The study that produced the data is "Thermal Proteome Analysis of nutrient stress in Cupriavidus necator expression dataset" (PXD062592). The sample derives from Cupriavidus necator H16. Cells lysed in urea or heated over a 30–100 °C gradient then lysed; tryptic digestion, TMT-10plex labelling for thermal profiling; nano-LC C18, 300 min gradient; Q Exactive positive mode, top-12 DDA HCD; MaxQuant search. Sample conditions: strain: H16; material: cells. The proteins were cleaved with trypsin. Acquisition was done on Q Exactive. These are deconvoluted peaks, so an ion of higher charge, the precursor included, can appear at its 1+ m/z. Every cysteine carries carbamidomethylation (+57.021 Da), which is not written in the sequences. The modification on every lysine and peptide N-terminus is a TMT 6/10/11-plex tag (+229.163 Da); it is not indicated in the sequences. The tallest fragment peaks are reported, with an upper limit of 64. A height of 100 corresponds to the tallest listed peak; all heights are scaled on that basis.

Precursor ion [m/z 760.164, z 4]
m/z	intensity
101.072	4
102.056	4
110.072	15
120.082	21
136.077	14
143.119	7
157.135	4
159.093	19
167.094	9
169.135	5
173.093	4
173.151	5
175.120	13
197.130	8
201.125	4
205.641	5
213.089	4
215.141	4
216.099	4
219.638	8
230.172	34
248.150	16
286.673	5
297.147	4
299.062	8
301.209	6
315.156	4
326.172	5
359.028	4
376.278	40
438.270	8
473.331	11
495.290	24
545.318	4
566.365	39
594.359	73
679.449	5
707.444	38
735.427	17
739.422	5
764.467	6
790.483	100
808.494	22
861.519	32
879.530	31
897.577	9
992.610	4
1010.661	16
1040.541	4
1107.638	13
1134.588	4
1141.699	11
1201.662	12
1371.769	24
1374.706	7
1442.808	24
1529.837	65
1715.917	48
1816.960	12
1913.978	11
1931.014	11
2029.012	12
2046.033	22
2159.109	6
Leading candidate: AHGVLTAIDNTWSAGIYFRPFDK
Probability correct: 99%
Mods: only the fixed ones
Theoretical neutral mass: 3036.6227 Da
Share of listed intensity explained: 83%
From protein: Cystathionine beta-lyase (metC, Q0KBN9)
Residues: 184-206
Observed mass: 3036.627 Da
Assignments:
| m/z | ion |
|---|---|
| 790.483 | b6-H2O |
| 594.359 | b4 |
| 1529.837 | y11 |
| 1715.917 | y12 |
| 376.278 | y1 |
| 566.365 | a4 |
| 707.444 | b5 |
| 230.172 | tag ion |
| 861.519 | b7-H2O |
| 879.530 | b7 |
| 1371.769 | y9 |
| 1442.808 | y10 |
| 495.290 | b3 |
| 2046.033 | y15 |
| 808.494 | b6 |
| 120.082 | imm. F |
| 159.093 | imm. W |
| 735.427 | y4 |
| 248.150 | b3^2 |
| 110.072 | imm. H |
| 136.077 | imm. Y |
| 1107.638 | b9 |
| 1201.662 | y7 |
| 2029.012 | y15-NH3 |
| 1816.960 | y13 |
| 1913.978 | y14-NH3 |
| 1931.014 | y14 |
| 438.270 | b2 |
| 197.130 | LT-H2O internal |
| 219.638 | b2^2 |
| 2159.109 | y16 |
| 301.209 | b1 |
| 679.449 | a5 |
| 215.141 | LT internal |
| 173.093 | TA internal |
| 216.099 | NT internal |
| 992.610 | b8 |
| 545.318 | b9-H2O^2 |